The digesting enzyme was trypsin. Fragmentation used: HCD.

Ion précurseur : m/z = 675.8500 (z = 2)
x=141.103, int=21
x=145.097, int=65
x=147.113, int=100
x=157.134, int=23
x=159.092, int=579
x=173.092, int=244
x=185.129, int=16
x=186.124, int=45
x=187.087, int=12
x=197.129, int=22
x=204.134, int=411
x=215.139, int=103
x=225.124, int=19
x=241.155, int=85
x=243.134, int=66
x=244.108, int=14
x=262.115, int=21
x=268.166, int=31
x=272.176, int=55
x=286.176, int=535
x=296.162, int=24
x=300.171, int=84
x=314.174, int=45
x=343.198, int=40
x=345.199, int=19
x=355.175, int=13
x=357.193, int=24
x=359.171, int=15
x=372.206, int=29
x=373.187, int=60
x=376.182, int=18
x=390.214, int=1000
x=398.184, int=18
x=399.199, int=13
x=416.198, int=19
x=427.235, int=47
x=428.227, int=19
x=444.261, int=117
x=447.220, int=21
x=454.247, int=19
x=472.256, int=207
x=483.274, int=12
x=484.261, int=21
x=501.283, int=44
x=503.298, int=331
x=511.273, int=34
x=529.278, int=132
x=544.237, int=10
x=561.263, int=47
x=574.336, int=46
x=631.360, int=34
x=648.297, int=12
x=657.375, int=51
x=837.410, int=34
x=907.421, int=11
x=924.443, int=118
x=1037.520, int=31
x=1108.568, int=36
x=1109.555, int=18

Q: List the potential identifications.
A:
1. ELAISYINANDK	very high

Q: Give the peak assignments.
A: 286.18 a3; 924.44 y8; 215.14 a2; 147.11 y1; 243.13 b2; 561.26 y5; 314.17 b3; 1108.57 y10; 837.41 y7; 1037.52 y9; 296.16 b3-H2O; 447.22 y4; 225.12 b2-H2O; 376.18 y3; 907.42 y8-NH3; 544.24 y5-NH3